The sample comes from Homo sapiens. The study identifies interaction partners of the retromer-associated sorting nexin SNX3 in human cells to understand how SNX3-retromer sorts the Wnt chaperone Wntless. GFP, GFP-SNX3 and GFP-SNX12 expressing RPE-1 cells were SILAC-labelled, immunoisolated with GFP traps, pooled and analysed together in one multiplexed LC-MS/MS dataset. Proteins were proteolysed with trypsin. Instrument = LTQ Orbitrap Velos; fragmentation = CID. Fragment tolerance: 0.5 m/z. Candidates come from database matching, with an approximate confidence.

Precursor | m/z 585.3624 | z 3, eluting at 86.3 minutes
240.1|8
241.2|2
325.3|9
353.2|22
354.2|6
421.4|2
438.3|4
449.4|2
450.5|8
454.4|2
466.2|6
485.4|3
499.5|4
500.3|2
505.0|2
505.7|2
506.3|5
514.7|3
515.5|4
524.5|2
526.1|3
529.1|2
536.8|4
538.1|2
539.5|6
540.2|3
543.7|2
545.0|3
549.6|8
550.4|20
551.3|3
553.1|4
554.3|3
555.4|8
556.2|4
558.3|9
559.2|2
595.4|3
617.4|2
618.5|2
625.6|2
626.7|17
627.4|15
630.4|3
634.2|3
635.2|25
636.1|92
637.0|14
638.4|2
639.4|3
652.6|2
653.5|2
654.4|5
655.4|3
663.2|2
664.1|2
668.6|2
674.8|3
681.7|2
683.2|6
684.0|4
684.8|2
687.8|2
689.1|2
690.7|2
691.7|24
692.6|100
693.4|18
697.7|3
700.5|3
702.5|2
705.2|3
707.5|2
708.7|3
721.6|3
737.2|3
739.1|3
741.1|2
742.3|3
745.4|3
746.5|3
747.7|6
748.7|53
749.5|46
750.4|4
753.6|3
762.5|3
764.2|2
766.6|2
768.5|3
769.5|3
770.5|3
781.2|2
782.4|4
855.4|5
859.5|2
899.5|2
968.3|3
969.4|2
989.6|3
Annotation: 654.4 (y5) | 899.5 (y7) | 450.5 (y7^2+) | 636.1 (y10^2+) | 692.6 (y11^2+) | 748.7 (y12^2+) | 855.4 (b7) | 240.1 (b2-H2O) | 353.2 (b3-H2O)
Match: EQIIELELK[+4.0251]EEIK[+4.0251]K[+4.0251] [near certain, 99%]
Modifications: a SILAC label on K9, a SILAC label on K13 and a SILAC label on K14; Formula: C78H124[2H]12N18O26; Theoretical neutral mass: 1753.0626 Da; Matched intensity: 40%; Protein: Stalled ribosome sensor GCN1 (GCN1, Q92616); Location: 803-816; Observed mass: 1753.065 Da